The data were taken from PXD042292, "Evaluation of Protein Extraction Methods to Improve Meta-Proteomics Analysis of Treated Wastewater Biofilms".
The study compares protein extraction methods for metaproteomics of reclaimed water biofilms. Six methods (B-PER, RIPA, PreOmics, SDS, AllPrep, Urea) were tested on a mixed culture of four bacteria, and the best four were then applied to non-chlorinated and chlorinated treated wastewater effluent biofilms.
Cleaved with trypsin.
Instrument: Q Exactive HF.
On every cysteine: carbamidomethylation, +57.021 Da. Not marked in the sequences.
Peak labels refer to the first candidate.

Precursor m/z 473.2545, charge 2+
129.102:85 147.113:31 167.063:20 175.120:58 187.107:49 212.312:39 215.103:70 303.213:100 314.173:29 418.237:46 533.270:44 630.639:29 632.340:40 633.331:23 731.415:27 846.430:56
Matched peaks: 175.120: y1, 303.213: y2, 418.237: y3, 533.270: y4, 632.340: y5, 731.415: y6, 846.430: y7, 215.103: b2, 314.173: b3, 187.107: a2
Likeliest peptide: VDVVDDKR
How sure: almost certain, 99%
Next best: none in contention
Modified residues: none
Chemical formula: C39H68N12O15
Calculated monoisotopic mass: 944.4927 Da
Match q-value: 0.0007
Protein: Cysteine--tRNA ligase (cysS, Q8XCT9)
Species: Escherichia coli
Observed mass: 944.494 Da
Order taken from the database: none